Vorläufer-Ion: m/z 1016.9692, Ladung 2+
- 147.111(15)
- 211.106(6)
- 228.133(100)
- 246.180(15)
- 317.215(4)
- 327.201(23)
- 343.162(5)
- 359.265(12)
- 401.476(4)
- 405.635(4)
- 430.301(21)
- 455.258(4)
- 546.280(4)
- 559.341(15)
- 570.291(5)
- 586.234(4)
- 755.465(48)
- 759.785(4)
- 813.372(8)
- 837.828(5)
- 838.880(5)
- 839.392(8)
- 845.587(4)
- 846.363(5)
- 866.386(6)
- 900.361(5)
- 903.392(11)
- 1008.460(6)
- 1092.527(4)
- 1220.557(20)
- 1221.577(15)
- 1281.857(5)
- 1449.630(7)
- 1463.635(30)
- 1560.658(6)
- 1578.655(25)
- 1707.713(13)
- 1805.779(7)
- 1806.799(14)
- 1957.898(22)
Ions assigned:
147.111	y1 +K
246.180	y2 +V
359.265	y3 +L
430.301	y4 +A
559.341	y5 +E
755.465	y7 +PV
1220.557	y9 +GC[Glutathione]
1463.635	y11 +NE
1578.655	y12 +D
1805.779	y14 +VQ
903.392	y14^2+
228.133	b2 +VQ
327.201	b3 +V
455.258	b4 +Q
570.291	b5 +D
813.372	b7 +NE
1560.658	y12-18
211.106	b2-17
1008.460	p-17^2+
343.162	VQD internal
Call: VQVQDNEGC[Glutathione]PVEALVK
Probability correct: 90%
Not ruled out: none found
Calculated mass: 2031.9241 Da | Precursor mass error: -0.1 ppm | Cleavages seen: 11 of 15 | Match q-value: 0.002 | From protein: Filamin-A (FLNA, P21333) | Residues: 709-724 | Organism: Homo sapiens | Measured neutral mass: 2031.924 Da | Order not fixed by the main ion series: V1-Q2, N6-E7, G8-C9, P10-V11

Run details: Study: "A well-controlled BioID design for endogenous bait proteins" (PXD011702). Organism of origin: Homo sapiens. The study develops a BioID proximity-labelling design for endogenous p53 in which a T2A-BirA* module is knocked into the TP53 locus and a base editor converts T2A cleavage into a p53-BirA* fusion, giving isogenic control and bait populations. Endogenous-design samples are compared with forced overexpression of p53-BirA* and parental controls by label-free quantification after doxorubicin treatment, in biological triplicate. The proteins were cleaved with trypsin. Acquisition instrument: Q Exactive. The software merged each recognised isotope cluster into one peak at charge 1.